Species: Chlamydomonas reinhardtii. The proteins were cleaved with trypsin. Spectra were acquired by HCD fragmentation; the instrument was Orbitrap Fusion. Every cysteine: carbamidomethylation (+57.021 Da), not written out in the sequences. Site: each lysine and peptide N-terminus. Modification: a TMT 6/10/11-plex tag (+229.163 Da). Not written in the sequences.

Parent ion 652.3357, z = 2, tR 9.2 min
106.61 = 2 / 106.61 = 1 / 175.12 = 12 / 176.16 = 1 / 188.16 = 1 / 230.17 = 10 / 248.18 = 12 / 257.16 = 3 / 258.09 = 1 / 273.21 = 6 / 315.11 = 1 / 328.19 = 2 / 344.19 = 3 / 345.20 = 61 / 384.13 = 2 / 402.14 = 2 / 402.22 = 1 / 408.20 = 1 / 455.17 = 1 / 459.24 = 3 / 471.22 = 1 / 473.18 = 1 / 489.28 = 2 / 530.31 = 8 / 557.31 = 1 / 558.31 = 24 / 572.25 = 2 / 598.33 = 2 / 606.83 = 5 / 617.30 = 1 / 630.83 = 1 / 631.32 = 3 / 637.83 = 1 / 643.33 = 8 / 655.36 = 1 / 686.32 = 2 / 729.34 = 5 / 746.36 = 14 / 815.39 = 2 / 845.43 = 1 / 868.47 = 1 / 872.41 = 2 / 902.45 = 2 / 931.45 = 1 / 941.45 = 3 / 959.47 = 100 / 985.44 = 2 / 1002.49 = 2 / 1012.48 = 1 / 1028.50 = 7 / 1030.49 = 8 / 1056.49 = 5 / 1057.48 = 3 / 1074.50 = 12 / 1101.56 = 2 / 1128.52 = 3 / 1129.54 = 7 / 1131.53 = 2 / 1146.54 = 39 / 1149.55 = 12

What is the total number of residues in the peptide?
11 amino acid residues.

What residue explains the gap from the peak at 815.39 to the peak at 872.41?
Observed 57.02, residue mass 57.02, matched to glycine (G).

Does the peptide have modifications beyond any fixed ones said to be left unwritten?
No, nothing to report.

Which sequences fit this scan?
* DGGVPCGSAVR [99%]

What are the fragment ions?
- y1, 175.12
- intact tag, 230.17
- y2-NH3, 257.16
- internal PC, 258.09
- internal PCG, 315.11
- y3-NH3, 328.19
- b1, 345.20
- internal PCGS, 402.14
- b2, 402.22
- b3, 459.24
- internal PCGSA, 473.18
- y5, 489.28
- a4, 530.31
- b4, 558.31
- internal PCGSAV, 572.25
- prec-H2O²⁺, 643.33
- b5, 655.36
- y7-NH3, 729.34
- y7, 746.36
- b6, 815.39
- y8, 845.43
- b7, 872.41
- y9, 902.45
- y10, 959.47
- a9, 1002.49
- b9-H2O, 1012.48
- b9, 1030.49

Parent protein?
Pherophorin domain-containing protein (CHLRE_06g258800v5, A0A2K3DMI5), residues 939 to 949 (not unique: other genes encoding it, 1).

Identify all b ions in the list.
b1, b2, b3, b4, b5, b6, b7 and b9.

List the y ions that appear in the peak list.
y1, y5, y7, y8, y9 and y10.